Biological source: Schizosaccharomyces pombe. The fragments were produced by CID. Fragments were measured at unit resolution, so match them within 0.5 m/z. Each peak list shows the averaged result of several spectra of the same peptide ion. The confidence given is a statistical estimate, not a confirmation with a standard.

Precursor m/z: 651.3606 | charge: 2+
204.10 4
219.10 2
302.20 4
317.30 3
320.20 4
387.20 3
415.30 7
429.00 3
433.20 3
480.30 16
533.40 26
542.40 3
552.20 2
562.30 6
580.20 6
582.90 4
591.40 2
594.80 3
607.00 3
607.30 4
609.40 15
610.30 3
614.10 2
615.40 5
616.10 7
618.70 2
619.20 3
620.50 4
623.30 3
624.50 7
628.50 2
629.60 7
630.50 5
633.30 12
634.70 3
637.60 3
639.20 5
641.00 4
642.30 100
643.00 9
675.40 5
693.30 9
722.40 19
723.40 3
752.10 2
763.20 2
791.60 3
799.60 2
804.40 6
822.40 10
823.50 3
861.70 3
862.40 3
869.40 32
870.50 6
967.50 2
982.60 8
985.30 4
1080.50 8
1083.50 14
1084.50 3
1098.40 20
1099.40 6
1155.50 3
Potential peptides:
* AFTLFLEYLGK, very high
Modified residues: none | Calculated mass: 1300.7067 Da | Protein match: V-type proton ATPase subunit H (vma13, O14265) | Residues: 159-169 | Protein's organism: Schizosaccharomyces pombe
Assigned peaks:
* 204.10 = y2
* 219.10 = b2
* 302.20 = b3-H2O
* 317.30 = y3
* 320.20 = b3
* 415.30 = b4-H2O
* 433.20 = b4
* 480.30 = y4
* 533.40 = y9-H2O++
* 562.30 = b5-H2O
* 580.20 = b5
* 591.40 = y5-H2O
* 609.40 = y5
* 610.30 = y5 iso1
* 642.30 = p-H2O++
* 675.40 = b6-H2O
* 693.30 = b6
* 722.40 = y6
* 723.40 = y6 iso1
* 804.40 = b7-H2O
* 822.40 = b7
* 823.50 = b7 iso1
* 869.40 = y7
* 870.50 = y7 iso1
* 967.50 = b8-H2O
* 982.60 = y8
* 1080.50 = b9-H2O
* 1083.50 = y9
* 1084.50 = y9 iso1
* 1098.40 = b9
* 1099.40 = b9 iso1
* 1155.50 = b10